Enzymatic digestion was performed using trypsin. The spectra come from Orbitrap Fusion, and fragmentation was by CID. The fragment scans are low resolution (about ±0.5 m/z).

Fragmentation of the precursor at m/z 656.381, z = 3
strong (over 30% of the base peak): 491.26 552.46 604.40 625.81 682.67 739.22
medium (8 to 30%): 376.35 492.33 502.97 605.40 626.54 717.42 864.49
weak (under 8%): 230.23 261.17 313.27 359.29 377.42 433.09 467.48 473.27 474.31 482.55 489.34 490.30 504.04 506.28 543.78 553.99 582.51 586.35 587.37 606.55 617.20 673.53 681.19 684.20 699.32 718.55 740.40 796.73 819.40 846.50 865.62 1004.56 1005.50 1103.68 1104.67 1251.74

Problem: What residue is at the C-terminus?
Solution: Lysine, written K.

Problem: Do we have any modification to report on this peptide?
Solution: Yes, it has a TMT 6/10/11-plex tag on the N-terminus and a TMT 6/10/11-plex tag on K13.

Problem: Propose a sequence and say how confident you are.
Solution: [+229.1629]-YLPSENAVFLIDK[+229.1629]
ID confidence: firm, 99%

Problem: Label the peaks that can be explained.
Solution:
ion	m/z
b11++	739.22
b10++ or y10++	682.67
y2	491.26
b8++	552.46
y3	604.40
b9++	625.81
b7++	502.97
y1	376.35
y2 isotope	492.33
y3 isotope	605.40
y5	864.49
y4	717.42
b2	506.28
b8	1103.68
b12++	796.73
b8 isotope	1104.67
b6++	467.48
y4 isotope	718.55
b7	1004.56
y1 isotope	377.42
b7 isotope	1005.50
b5	819.40

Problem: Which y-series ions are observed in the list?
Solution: y1, y2, y3, y4 and y5.